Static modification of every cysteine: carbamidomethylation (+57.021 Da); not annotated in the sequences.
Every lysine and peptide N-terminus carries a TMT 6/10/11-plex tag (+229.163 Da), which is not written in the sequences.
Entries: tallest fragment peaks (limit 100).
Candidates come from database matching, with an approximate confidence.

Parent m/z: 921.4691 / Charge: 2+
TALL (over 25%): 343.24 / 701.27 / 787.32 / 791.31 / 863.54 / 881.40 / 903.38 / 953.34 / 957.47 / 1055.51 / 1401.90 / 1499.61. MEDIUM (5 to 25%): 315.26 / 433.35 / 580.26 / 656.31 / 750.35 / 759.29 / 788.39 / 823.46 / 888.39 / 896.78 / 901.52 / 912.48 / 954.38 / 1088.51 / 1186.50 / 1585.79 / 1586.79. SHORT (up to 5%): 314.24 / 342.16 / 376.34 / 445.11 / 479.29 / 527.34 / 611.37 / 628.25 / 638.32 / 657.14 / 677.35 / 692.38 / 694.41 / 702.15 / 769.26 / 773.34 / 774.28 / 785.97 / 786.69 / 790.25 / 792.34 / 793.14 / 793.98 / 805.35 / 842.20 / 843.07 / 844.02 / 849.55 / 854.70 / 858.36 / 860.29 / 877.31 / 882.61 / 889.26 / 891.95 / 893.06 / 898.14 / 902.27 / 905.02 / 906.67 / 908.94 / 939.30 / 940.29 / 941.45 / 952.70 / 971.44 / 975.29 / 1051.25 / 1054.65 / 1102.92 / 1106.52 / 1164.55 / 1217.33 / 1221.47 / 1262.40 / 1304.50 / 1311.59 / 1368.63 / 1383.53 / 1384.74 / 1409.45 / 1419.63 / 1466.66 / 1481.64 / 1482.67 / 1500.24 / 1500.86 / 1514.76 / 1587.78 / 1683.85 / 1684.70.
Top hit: IPSEMPS[+79.9663]PNFGK (99%)
Modified residues: phosphorylation on S7; Theoretical neutral mass: 1840.9200 Da; Share of listed intensity explained: 58%; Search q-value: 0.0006; Source protein: Sodium-dependent neutral amino acid transporter B(0)AT2 (SLC6A15, Q9H2J7); Location: 681-692; Protein's organism: Homo sapiens
Peak labels:
y1 376.34
y2 433.35
y3 580.26
y4 694.41
y5 791.31
y7 1055.51
y8 1186.50
y11 1499.61
y11²⁺ 750.35
b1 343.24
b3 527.34
b4 656.31
b5 787.32
b10 1409.45
y5-H2O 773.34
y6-H3PO4 860.29
y7-H3PO4 957.47
y7-H3PO4²⁺ 479.29
y8-H3PO4 1088.51
y10-H3PO4 1304.50
y11-H2O 1481.64
y11-H3PO4²⁺ 701.27
b7-H3PO4 953.34
b9-H3PO4 1164.55
b10-H3PO4 1311.59
b11-H3PO4 1368.63
a1 315.26
a5 759.29
precursor-H2O²⁺ 912.48
b4+i 657.14
b5+i 788.39
y5+i 792.34
b7-H3PO4+i 954.38

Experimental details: Derived from Homo sapiens. Conditions of this sample: strain: HEK293T; material: cells; extract: phosphopeptide enrichment (Fe-NTA); fraction: 1. Cleaved with trypsin. The instrument in this experiment was Orbitrap Fusion Lumos; ions were fragmented by CID. Fragment m/z values are accurate only to about 0.5.